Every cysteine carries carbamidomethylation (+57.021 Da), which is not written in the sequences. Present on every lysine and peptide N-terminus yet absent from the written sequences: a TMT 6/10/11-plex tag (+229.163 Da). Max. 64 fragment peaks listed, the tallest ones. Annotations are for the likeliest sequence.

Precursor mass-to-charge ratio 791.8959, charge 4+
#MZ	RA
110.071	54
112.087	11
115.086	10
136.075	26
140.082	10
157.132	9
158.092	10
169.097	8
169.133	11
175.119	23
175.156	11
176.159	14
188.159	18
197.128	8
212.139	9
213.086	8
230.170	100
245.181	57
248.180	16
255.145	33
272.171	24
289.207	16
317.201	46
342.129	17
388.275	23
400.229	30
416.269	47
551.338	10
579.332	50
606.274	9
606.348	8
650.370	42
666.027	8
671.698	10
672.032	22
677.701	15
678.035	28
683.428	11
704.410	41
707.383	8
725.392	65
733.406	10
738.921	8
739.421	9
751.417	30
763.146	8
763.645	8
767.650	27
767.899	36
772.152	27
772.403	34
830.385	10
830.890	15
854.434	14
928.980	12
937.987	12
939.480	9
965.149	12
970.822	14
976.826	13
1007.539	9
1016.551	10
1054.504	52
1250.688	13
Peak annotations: 175.119: y1 | 272.171: y2 | 400.229: y3 | 725.392: y6 | 854.434: y7 | 606.348: y8++ | 704.410: y10++ | 317.201: b1 | 416.269: b2 | 579.332: b3 | 650.370: b4 | 751.417: b5 | 939.480: b7 | 1054.504: b8 | 158.092: y1-NH3 | 255.145: y2-NH3 | 707.383: y6-H2O | 738.921: y11-H3PO4++ | 733.406: b5-H2O | 830.385: b13-H3PO4++ | 289.207: a1 | 388.275: a2 | 551.338: a3 | 169.133: internal-PV-CO | 197.128: internal-PV | 683.428: internal-PVKE | 110.071: imm. H | 112.087: imm. R-NH3 | 136.075: imm. Y | 230.170: whole tag | 739.421: y11-H3PO4++ M+1 | 830.890: b13-H3PO4++ M+1
Peptide call: SVYATMGDHENRS(ph)PVKEPVEQPR [0.99]
Modifications: phosphorylation on S13; Calculated monoisotopic mass: 3163.5527 Da; Error: +0.6 ppm; Matched intensity: 63%; Backbone bonds with an ion: 14 of 22; Protein: Msx2-interacting protein (SPEN, Q96T58); Location: 1906-1928; Species: Homo sapiens; Precursor neutral mass: 3163.554 Da; Residues the ladder does not order: M6-G7, H9-S13, P14-V15, P18-E20

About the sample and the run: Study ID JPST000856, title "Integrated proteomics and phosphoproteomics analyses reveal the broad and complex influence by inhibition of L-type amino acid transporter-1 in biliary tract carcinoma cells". Sample species: Homo sapiens. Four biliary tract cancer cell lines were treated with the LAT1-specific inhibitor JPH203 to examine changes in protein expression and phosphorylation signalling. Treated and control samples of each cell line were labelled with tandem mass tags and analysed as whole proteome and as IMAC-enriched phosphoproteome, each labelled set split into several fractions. Recorded for this sample: strain: KKU-213; material: biliary tract cancer cells; extract: IMAC phosphopeptide enrichment. The peptides result from digestion with trypsin. Acquisition instrument: Q Exactive.